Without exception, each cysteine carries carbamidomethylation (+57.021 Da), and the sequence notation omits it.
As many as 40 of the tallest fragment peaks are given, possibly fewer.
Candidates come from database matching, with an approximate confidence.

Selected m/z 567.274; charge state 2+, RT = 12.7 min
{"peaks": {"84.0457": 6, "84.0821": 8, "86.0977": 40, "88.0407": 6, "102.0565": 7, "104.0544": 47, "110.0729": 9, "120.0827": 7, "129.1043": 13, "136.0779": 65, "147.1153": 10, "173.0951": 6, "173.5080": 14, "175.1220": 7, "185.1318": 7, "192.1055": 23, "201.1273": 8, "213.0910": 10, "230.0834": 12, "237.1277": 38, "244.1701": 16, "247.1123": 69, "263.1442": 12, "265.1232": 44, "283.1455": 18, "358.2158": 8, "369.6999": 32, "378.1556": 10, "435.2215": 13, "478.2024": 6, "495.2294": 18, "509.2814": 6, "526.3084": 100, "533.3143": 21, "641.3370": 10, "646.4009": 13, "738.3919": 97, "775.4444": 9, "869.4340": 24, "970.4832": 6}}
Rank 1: YTMPDPANPK
Assignment confidence: 99%
Matched intensity: 76% | Cleavages seen: 8 of 9 | Protein: Aspartate--tRNA ligase, cytoplasmic (DPS1, P04802) | Taxon: Saccharomyces cerevisiae | Specificity: one end was not made by the enzyme | Stretches of unproven order: P6-A7
Peak labels: 147.1153 -> y1 | 244.1701 -> y2 | 358.2158 -> y3 | 526.3084 -> y5 | 641.3370 -> y6 | 738.3919 -> y7 | 369.6999 -> y7++ | 869.4340 -> y8 | 435.2215 -> y8++ | 970.4832 -> y9 | 265.1232 -> b2 | 129.1043 -> y1-H2O | 509.2814 -> y5-NH3 | 247.1123 -> b2-H2O | 378.1556 -> b3-H2O | 237.1277 -> a2 | 213.0910 -> int PD | 283.1455 -> int PAN | 495.2294 -> int PDPAN | 84.0821 -> imm(K-NH3) | 88.0407 -> imm(D) | 104.0544 -> imm(M) | 136.0779 -> imm(Y)

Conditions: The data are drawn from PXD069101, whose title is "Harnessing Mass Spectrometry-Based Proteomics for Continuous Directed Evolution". The sample under study is from Saccharomyces cerevisiae. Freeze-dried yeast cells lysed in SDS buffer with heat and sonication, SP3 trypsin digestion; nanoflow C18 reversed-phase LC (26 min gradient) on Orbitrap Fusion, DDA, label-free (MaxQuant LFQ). Experimental condition: method: nano C18 LC, Orbitrap Fusion DDA, label-free. Cleaved with trypsin. Fragmentation: HCD.